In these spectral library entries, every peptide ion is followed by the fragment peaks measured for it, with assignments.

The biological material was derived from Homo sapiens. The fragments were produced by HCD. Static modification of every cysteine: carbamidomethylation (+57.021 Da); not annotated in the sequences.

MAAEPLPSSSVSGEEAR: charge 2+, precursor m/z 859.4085
* 104.054 9 [imm. M]
* 120.081 5
* 136.076 17
* 137.116 4
* 155.127 4
* 175.090 11 [a2+]
* 183.150 16 [internal-PL-CO]
* 185.093 6 [internal-PS]
* 185.165 7
* 201.088 13 [internal-AE]
* 203.085 22 [b2+]
* 211.144 12 [internal-PL]
* 215.139 5
* 227.103 6 [internal-EP]
* 234.124 4
* 246.157 7 [y2+]
* 272.125 6 [internal-AAE]
* 272.176 7
* 274.121 30 [b3+]
* 286.140 6
* 298.140 7 [internal-AEP]
* 318.191 4
* 375.163 6
* 403.165 15 [b4+]
* 471.227 5
* 500.221 6 [b5+]
* 522.770 5
* 553.261 27 [y11++]
* 560.272 10
* 561.265 7 [y5+]
* 613.298 5 [b6+]
* 648.297 11 [y6+]
* 658.335 5 [y13++]
* 658.828 4
* 689.380 6
* 691.359 5
* 693.367 6
* 712.334 5
* 718.317 4
* 747.360 5 [y7+]
* 834.402 6 [y8+]
* 883.458 6
* 921.426 10 [y9+]
* 955.421 6
* 965.499 4
* 1008.468 6 [y10+]
* 1042.457 6
* 1044.535 10
* 1105.513 100 [y11+]
* 1167.588 8
* 1171.583 7
* 1172.593 9
* 1173.614 8
* 1176.602 7
* 1177.663 20
* 1216.565 5
* 1218.609 7 [y12+]
* 1219.557 7
* 1231.596 9
* 1232.589 11
* 1297.640 4 [y13-H2O+]
* 1299.639 5
* 1315.649 67 [y13+]
* 1400.604 4
Estimated confidence: 0.99

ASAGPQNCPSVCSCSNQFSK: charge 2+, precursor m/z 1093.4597
* 115.087 6
* 127.087 5 [internal-GP-CO]
* 129.102 6 [y1-H2O+]
* 147.113 6 [y1+]
* 155.082 6 [internal-GP]
* 226.119 26 [internal-PQ]
* 234.145 13 [y2+]
* 243.145 8
* 275.081 5 [internal-NC]
* 283.140 12 [internal-GPQ]
* 287.135 8 [b4+]
* 295.141 6
* 323.135 6
* 340.162 19 [internal-PQN]
* 354.178 6 [internal-AGPQ]
* 357.189 4
* 381.214 20 [y3+]
* 397.183 11 [internal-GPQN]
* 406.173 6
* 414.210 5
* 434.261 6
* 451.196 6
* 468.220 7
* 472.198 6
* 492.247 5 [y4-NH3+]
* 494.233 6 [b6-H2O+]
* 500.193 10 [internal-PQNC]
* 509.273 6 [y4+]
* 512.246 7 [b6+]
* 520.216 5
* 538.227 4
* 540.188 5
* 557.213 8
* 581.268 5
* 591.256 5
* 606.311 5
* 608.281 4 [b7-H2O+]
* 609.265 9 [b7-NH3+]
* 611.227 4
* 623.317 10 [y5+]
* 626.290 8 [b7+]
* 628.252 6
* 710.348 19 [y6+]
* 769.290 6 [b8-NH3+]
* 786.321 14 [b8+]
* 870.379 14 [y7+]
* 892.331 7
* 941.886 5 [y16-NH3++]
* 950.396 6 [y16++]
* 957.411 22 [y8+]
* 1011.521 5
* 1020.386 8
* 1028.538 50
* 1074.535 5
* 1100.423 5 [y9-NH3+]
* 1117.442 37 [y9+]
* 1216.509 14 [y10+]
* 1303.542 11 [y11+]
* 1382.599 6
* 1383.578 9 [y12-NH3+]
* 1400.594 100 [y12+]
* 1543.618 5
* 1560.627 22 [y13+]
* 1674.670 12 [y14+]
Estimated confidence: 0.99

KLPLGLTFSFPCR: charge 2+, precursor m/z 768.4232
* 120.081 3 [imm. F]
* 129.102 92
* 136.076 21
* 175.119 6 [y1+]
* 181.134 2
* 183.149 42 [internal-LP-CO]
* 189.088 3
* 197.165 9
* 199.071 4
* 211.144 29 [internal-LP]
* 213.087 5
* 214.191 2 [a2+]
* 217.082 4
* 224.176 8 [b2-H2O+]
* 225.160 3 [b2-NH3+]
* 242.186 13 [b2+]
* 262.141 3
* 268.165 24 [internal-PLG]
* 279.097 5
* 312.156 8
* 316.128 2
* 324.228 2 [internal-LPL]
* 344.125 3
* 353.254 15
* 362.136 4
* 381.249 17 [internal-LPLG]
* 409.207 3
* 415.176 7 [y3-NH3+]
* 424.331 4
* 425.241 3
* 431.157 4
* 432.202 19 [y3+]
* 435.297 3 [b4-NH3+]
* 464.284 6
* 473.241 3
* 477.164 3
* 482.295 7 [internal-PLGLT]
* 522.292 13
* 579.269 10 [y4+]
* 594.435 2 [a6+]
* 604.303 3
* 611.353 2
* 619.345 35
* 622.422 3 [b6+]
* 629.364 4 [internal-PLGLTF]
* 638.830 7 [y11-H2O++]
* 647.834 100 [y11++]
* 666.302 23 [y5+]
* 704.374 10 [y12++]
* 732.429 8
* 759.419 3 [precursor-H2O++]
* 813.369 34 [y6+]
* 831.492 5
* 914.418 59 [y7+]
* 946.522 3
* 1027.503 16 [y8+]
* 1043.578 23
* 1066.509 4 [y9-H2O+]
* 1084.524 75 [y9+]
* 1158.598 5
* 1197.608 23 [y10+]
* 1277.642 3 [y11-NH3+]
* 1294.662 94 [y11+]
* 1407.745 8 [y12+]
Estimated confidence: 0.99